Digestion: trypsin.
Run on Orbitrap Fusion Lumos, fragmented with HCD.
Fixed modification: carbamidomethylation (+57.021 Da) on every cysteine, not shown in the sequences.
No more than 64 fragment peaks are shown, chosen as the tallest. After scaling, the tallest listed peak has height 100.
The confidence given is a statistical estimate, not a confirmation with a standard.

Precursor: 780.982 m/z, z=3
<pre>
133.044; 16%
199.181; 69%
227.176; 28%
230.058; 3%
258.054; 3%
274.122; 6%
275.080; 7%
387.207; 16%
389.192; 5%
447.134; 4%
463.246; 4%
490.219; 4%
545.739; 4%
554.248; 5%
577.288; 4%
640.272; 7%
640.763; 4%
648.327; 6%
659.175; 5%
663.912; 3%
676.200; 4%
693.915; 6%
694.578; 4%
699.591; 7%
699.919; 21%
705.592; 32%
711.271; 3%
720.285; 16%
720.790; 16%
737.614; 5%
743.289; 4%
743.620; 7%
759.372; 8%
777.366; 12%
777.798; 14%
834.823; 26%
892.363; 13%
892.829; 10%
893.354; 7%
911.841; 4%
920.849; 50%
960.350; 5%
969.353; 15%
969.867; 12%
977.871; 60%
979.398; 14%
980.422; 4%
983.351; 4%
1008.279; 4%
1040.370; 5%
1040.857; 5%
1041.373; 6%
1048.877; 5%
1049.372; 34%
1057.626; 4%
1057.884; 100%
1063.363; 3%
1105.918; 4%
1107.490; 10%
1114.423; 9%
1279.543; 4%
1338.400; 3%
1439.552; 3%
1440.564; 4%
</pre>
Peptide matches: {"LLCNGDNDCGDQSDEANCRK": "very strong"}
Chemical formula: C87H141N31O39S3; Theoretical neutral mass: 2339.9165 Da; Stretches of unproven order: G5-D6, G10-D11, S13-D14, C18-K20
Marked peaks: 1057.884 y18^2, 199.181 a2, 977.871 y17^2, 920.849 y16^2, 1049.372 y18-NH3^2, 705.592 y18^3, 227.176 b2, 834.823 y14^2, 133.044 C(cam) immonium, 720.790 y12^2 isotope, 387.207 b3, 720.285 y12^2, 969.353 y17-NH3^2, 777.798 y13^2, 777.366 y6, 1107.490 y9, 1114.423 y19^2, 743.620 y19^3 isotope, 640.272 y11^2, 275.080 internal CN, 274.122 internal LC, 648.327 y5, 554.248 y9^2, 389.192 y6^2, 1048.877 y18-H2O^2, 911.841 y16-H2O^2, 1105.918 y19-NH3^2, 1279.543 y11, 743.289 y19^3, 545.739 y9-NH3^2, 577.288 y4, 447.134 internal CNGD, 1440.564 y12 isotope, 490.219 y8^2, 463.246 y3, 1439.552 y12